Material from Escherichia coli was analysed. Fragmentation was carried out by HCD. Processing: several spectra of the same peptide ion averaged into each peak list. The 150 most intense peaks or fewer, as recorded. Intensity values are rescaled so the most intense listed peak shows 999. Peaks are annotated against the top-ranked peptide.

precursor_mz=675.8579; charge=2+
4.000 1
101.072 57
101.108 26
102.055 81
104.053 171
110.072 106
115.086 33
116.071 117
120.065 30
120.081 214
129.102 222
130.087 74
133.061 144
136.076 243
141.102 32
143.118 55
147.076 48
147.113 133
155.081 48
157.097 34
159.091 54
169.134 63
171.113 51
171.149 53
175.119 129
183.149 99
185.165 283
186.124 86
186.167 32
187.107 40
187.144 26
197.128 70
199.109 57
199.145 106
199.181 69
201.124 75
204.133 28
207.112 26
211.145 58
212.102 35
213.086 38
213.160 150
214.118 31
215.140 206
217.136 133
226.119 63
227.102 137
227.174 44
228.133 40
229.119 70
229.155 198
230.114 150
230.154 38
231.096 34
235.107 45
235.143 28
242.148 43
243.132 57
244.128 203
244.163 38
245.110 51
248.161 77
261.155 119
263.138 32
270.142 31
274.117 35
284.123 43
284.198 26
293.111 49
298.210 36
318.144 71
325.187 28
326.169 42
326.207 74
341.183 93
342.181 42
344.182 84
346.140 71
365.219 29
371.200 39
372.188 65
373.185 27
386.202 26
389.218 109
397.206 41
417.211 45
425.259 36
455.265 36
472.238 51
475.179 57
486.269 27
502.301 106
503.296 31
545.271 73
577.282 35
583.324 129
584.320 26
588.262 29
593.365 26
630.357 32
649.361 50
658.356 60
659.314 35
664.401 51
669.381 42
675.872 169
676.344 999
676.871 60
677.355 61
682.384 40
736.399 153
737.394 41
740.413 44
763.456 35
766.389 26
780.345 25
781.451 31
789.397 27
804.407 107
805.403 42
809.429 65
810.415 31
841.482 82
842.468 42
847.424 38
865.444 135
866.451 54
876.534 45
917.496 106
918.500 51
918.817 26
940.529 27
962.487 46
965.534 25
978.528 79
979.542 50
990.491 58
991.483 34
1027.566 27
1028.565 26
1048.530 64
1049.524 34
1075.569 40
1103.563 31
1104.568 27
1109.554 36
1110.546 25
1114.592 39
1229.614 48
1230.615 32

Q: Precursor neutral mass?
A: 1349.701 Da, found by subtracting 1.00728 from the m/z and multiplying the difference by 2.

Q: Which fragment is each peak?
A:
147.11  y_1 +K
204.13  y_2 +G
261.16  y_3 +G
389.22  y_4 +Q
502.30  y_5 +L
649.36  y_6 +F
325.19  y_6++
736.40  y_7 +S
865.44  y_8 +E
978.53  y_9 +L
1109.55  y_10 +M
242.15  b_3 +AGI
373.19  b_4 +M
486.27  b_5 +L
962.49  b_9
129.10  y_1-H2O
130.09  y_1-NH3
186.12  y_2-H2O
187.11  y_2-NH3
244.13  y_3-NH3
371.20  y_4-H2O
372.19  y_4-NH3
847.42  y_8-H2O
101.07  a_2
101.11  K immonium
102.06  E immonium
104.05  M immonium
120.08  F immonium
503.30  y_5 iso1
737.39  y_7 iso1
866.45  y_8 iso1
979.54  y_9 iso1
1110.55  y_10 iso1

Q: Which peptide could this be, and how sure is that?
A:
  AGIMLESFLQGGK, probability 0.99